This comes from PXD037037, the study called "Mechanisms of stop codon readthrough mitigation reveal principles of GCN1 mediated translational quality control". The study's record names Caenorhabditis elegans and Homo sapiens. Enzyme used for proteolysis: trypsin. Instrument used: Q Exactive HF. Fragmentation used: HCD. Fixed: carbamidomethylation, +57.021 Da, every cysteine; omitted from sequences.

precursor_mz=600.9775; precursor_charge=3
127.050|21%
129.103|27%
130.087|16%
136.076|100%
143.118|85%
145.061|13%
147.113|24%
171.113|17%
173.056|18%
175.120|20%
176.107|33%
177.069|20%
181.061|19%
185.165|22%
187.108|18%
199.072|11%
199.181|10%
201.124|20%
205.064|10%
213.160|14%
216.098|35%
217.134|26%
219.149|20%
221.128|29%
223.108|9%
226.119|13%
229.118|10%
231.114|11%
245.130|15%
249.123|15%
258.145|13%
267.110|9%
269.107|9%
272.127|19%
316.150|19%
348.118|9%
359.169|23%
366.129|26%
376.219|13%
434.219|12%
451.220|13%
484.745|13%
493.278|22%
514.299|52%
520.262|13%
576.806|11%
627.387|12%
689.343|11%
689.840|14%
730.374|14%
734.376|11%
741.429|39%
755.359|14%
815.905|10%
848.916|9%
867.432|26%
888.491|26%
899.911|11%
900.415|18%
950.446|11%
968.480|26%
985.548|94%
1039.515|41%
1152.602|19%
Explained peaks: y4 = 514.30, y6 +ES = 730.37, y7 +H = 867.43, y7^2 = 434.22, y8 +T = 968.48, y8^2 = 484.75, y9 +A = 1039.52, y9^2 = 520.26, y10 +I = 1152.60, y10^2 = 576.81, y13^2 +SDI = 734.38, y14^2 +Y = 815.91, b2 +GI = 171.11, a2 = 143.12, int(SDI) = 316.15, int(YSD-H2O) = 348.12, int(YSD) = 366.13, immonium Y = 136.08
Sequence: GIYSDIIATHESRPEI
Reliability: 98%
Could also be: n/a
Precursor mass error: +2.9 ppm
Intensity explained: 36%
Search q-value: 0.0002
Protein: CHK kinase-like domain-containing protein (CELE_F49C12.7, Q20584)
Residues: 429-444
Species: Caenorhabditis elegans
Stretches of unproven order: G1-I2, S4-I6, E11-S12, R13-I16